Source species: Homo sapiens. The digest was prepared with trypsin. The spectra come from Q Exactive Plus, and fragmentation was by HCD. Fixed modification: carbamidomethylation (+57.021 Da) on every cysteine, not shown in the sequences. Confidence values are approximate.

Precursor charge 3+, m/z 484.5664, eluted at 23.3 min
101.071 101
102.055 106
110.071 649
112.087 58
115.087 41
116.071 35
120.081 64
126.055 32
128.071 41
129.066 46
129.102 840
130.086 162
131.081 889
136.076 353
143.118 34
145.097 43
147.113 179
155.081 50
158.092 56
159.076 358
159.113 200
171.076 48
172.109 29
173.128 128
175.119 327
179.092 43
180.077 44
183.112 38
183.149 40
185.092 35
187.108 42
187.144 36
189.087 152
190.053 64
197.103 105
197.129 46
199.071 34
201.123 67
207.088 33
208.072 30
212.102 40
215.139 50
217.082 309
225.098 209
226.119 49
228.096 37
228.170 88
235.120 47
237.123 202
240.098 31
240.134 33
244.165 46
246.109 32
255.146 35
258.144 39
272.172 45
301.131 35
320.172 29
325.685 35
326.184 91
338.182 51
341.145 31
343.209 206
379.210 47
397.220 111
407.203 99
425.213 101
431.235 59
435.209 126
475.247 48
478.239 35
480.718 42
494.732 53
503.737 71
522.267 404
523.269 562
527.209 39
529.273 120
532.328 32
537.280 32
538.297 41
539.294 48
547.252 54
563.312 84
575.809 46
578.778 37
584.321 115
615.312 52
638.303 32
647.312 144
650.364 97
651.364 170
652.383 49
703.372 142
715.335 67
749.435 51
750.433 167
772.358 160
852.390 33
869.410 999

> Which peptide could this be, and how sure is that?
SASLSHPGGEGEPAR (98%)

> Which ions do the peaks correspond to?
175.119	y1 +R
343.209	y3 +PA
172.109	y3^2
529.273	y5 +GE
715.335	y7 +GE
772.358	y8 +G
869.410	y9 +P
435.209	y9^2
503.737	y10^2 +H
547.252	y11^2 +S
647.312	y13^2 +SL
159.076	b2 +SA
246.109	b3 +S
158.092	y1-NH3
326.184	y3-NH3
852.390	y9-NH3
494.732	y10-H2O^2
638.303	y13-H2O^2
228.096	b3-H2O
131.081	a2
212.102	internal-PGG
320.172	internal-LSH-H2O
338.182	internal-LSH
341.145	internal-PGGE
425.213	internal-SLSH
527.209	internal-PGGEGE
102.055	E immonium
110.071	H immonium
112.087	R-NH3 immonium

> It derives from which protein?
Protein Shroom1 (SHROOM1, Q2M3G4), residues 186 to 200.

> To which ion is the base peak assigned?
m/z 869.410 represents y9, namely the last 9 residues (PGGEGEPAR), charge 1+.

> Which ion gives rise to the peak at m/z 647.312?
The ion at m/z 647.312 is y13^2, corresponding to the last 13 residues (SLSHPGGEGEPAR), charge 2+.

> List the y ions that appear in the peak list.
y1, y3, y5, y7, y8, y9, y10, y11 and y13.